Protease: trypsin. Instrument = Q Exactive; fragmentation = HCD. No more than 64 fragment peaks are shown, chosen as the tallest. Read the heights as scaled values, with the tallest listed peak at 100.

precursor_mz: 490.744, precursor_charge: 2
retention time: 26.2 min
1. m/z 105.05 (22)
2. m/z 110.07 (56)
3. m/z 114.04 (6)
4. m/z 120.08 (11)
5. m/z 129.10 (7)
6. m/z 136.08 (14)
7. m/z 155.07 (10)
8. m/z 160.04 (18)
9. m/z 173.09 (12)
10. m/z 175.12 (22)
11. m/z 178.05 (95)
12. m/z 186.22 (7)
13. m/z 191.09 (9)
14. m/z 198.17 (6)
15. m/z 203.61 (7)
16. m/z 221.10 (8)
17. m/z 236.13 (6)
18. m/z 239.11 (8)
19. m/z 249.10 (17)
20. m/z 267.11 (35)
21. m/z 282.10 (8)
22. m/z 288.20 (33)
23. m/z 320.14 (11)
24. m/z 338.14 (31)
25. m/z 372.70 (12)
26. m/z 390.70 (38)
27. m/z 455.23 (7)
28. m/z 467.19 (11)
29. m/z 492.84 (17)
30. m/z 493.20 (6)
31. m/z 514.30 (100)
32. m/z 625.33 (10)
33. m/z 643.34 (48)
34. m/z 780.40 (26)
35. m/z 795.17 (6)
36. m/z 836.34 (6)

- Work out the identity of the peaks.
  {"175.12": "y1", "288.20": "y2", "514.30": "y4", "643.34": "y5", "780.40": "y6", "390.70": "y6^2+", "455.23": "y7^2+", "338.14": "b3", "467.19": "b4", "625.33": "y5-18", "320.14": "b3-18", "173.09": "a2", "239.11": "EH-28 internal", "249.10": "EH-18 internal", "267.11": "EH internal", "493.20": "EHEP internal", "110.07": "immonium H"}

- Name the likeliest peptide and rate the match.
  AEHEPELR [confident, 99%]

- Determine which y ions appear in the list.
  y1, y2, y4, y5, y6 and y7.